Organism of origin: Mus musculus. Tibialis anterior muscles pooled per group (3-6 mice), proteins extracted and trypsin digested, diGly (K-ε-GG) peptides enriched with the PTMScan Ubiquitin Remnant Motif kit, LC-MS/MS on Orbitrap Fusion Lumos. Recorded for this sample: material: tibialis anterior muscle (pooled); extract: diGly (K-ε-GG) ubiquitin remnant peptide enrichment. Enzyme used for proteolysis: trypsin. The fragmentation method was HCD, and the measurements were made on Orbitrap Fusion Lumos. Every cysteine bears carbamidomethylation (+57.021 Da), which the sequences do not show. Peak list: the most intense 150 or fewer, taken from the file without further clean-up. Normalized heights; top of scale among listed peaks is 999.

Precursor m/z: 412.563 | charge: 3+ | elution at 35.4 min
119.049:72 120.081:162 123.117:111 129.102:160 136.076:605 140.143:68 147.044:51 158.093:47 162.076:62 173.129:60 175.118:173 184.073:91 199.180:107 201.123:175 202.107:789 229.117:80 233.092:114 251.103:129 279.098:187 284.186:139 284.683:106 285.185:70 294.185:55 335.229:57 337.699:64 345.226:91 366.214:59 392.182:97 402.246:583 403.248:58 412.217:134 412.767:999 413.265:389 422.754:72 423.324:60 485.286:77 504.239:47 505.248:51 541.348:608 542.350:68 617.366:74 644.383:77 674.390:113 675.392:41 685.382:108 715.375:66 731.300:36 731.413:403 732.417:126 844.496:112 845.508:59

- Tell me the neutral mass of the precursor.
  1234.667 Da, where the mass equals 3 times (m/z − 1.00728).

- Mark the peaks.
  y1 175.118 | y3 345.226 | y4 402.246 | y5 644.383 | y6 731.413 | y6++ 366.214 | y7 844.496 | y7++ 422.754 | b2 279.098 | b3 392.182 | y1-NH3 158.093 | a2 251.103 | internal-IS-CO 173.129 | internal-IS 201.123 | internal-DI 229.117 | immonium Y 136.076 | y4 iso1 403.248 | y6 iso1 732.417

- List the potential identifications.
  YDIISK(+114.04)GAVR, probability 99%

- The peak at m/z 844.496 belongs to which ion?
  Peak m/z 844.496 -> y7: the last 7 residues (ISKGAVR), charge 1+.

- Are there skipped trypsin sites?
  No.